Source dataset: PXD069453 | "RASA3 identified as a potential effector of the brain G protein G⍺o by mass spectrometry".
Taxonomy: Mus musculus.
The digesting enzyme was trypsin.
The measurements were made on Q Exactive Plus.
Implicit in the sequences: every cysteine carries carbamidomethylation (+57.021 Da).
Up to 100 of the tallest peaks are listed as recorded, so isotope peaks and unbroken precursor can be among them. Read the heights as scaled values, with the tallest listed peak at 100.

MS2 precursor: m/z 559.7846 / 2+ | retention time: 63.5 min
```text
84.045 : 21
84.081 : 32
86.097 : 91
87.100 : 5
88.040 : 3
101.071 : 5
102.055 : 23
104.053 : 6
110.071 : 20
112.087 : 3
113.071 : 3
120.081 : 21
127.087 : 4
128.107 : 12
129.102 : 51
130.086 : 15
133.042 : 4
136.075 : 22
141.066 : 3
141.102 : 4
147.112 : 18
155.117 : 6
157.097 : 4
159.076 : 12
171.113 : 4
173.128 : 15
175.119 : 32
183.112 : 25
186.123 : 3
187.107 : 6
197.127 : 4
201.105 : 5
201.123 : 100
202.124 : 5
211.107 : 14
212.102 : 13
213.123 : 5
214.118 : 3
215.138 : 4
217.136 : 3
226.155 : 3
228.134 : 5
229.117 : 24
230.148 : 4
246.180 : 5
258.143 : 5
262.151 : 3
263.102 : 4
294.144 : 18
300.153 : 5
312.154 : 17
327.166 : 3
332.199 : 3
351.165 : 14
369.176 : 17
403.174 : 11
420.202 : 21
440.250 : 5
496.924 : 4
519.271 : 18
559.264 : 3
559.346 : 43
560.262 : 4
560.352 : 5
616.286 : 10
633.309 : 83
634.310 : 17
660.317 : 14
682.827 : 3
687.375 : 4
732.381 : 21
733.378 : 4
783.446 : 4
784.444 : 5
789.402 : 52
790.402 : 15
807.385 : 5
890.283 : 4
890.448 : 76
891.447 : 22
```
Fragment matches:
m/z 84.045: immonium E-H2O
m/z 102.055: a1
m/z 104.053: immonium M
m/z 112.087: immonium R-NH3
m/z 129.102: GV-CO internal
m/z 141.066: TG-H2O internal
m/z 157.097: GV internal
m/z 159.076: TG internal
m/z 175.119: y1
m/z 186.123: VN-CO internal
m/z 201.123: a2
m/z 202.124: a2 isotope
m/z 211.107: b2-H2O
m/z 214.118: VN internal
m/z 229.117: b2
m/z 258.143: VTG internal
m/z 312.154: b3-H2O
m/z 369.176: b4-H2O
m/z 403.174: y3-NH3
m/z 420.202: y3
m/z 519.271: y4
m/z 616.286: y5-NH3
m/z 633.309: y5
m/z 634.310: y5 isotope
m/z 732.381: y6
m/z 733.378: y6 isotope
m/z 789.402: y7
m/z 790.402: y7 isotope
m/z 890.448: y8
m/z 891.447: y8 isotope
Best hit: EVTGVNVNMR
Assignment confidence: 0.99
Next best: -
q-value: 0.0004 | Observed mass: 1117.555 Da | Stretches of unproven order: E1-V2, N8-M9